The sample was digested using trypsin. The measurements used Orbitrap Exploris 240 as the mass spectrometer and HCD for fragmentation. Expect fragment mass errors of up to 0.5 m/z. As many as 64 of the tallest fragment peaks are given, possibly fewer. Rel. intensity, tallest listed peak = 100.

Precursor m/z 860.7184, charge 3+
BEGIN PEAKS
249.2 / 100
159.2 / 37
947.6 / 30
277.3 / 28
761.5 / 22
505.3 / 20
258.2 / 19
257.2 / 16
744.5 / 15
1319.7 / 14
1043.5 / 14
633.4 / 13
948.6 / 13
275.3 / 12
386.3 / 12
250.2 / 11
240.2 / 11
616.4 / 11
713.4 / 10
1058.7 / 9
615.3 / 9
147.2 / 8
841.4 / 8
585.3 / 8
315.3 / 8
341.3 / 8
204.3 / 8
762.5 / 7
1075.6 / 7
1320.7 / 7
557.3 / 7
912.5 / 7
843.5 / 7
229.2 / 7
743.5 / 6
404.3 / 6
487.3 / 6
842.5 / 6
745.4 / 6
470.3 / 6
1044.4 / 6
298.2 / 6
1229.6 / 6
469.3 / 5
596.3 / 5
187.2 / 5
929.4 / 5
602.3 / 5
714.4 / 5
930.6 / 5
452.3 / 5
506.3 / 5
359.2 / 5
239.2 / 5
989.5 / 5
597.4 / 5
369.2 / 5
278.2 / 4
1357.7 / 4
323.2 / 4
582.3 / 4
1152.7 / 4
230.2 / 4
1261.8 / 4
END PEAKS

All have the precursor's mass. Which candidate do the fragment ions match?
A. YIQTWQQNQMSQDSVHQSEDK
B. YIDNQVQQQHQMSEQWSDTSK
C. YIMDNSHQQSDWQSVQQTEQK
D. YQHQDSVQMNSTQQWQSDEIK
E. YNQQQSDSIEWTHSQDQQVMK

Result: C, YIMDNSHQQSDWQSVQQTEQK. Series b and y, matched ions: 10 for A, 6 for B, 15 for C, 3 for D and 4 for E.

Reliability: 0.99
What each peak is:
y1 147.2
immonium W 159.2
a2 249.2
y2-H2O 257.2
y2-NH3 258.2
y2 275.3
b2 277.3
y3-H2O 386.3
y3 404.3
y4-H2O 487.3
y4 505.3
y4 isotope 506.3
y5-H2O 615.3
y5-NH3 616.4
y5 633.4
y6-H2O 743.5
y6-NH3 or b12-H2O++ 744.5
y6 761.5
y6 isotope 762.5
y8 947.6
y8 isotope 948.6
b8 989.5
y9-NH3 1058.7
y9 1075.6
y19++ 1152.7
y10 1261.8
b11 1319.7
b11 isotope 1320.7